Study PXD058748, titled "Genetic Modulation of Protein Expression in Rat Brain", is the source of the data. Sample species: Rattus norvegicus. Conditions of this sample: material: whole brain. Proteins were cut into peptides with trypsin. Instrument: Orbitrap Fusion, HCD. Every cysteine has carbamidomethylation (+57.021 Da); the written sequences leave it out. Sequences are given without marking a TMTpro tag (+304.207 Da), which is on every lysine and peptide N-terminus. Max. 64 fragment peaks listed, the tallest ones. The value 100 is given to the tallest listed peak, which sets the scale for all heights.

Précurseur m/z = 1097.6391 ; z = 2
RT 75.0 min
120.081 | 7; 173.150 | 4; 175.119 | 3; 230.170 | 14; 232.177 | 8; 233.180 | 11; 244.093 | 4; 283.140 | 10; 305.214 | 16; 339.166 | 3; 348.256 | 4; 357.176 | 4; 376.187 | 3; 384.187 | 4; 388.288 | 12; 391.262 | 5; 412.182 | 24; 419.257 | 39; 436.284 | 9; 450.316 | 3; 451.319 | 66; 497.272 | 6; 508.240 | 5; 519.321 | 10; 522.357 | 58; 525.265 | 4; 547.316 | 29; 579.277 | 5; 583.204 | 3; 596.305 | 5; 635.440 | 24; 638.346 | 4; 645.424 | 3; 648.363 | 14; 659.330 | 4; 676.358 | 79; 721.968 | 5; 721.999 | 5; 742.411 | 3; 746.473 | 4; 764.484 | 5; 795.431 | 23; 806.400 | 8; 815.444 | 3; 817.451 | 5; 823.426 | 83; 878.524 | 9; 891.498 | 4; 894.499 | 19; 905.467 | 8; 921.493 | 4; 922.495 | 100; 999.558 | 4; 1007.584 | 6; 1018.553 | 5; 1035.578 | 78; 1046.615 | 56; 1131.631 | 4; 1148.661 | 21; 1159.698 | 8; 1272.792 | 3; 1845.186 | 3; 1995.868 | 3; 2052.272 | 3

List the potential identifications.
NQEFVLLPANEIAK, probability 99%

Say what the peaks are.
Imm-F: 120.081
internal-NE: 244.093
internal-PAN: 283.140
cleaved tag: 305.214
internal-NEI-18: 339.166
internal-NEI: 357.176
internal-EFV: 376.187
a_1: 391.262
internal-PANE: 412.182
b_1: 419.257
y_1: 451.319
a_2: 519.321
y_2: 522.357
internal-PANEI: 525.265
b_2: 547.316
internal-PANEIA: 596.305
y_3: 635.440
a_3: 648.363
b_3-17: 659.330
b_3: 676.358
y_4-18: 746.473
y_4: 764.484
a_4: 795.431
b_4-17: 806.400
b_4: 823.426
y_5: 878.524
a_5: 894.499
b_5-17: 905.467
b_5: 922.495
a_6: 1007.584
b_6-17: 1018.553
b_6: 1035.578
y_7: 1046.615
b_7-17: 1131.631
b_7: 1148.661
y_8: 1159.698
y_9: 1272.792

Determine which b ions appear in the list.
b1, b2, b3, b4, b5, b6 and b7.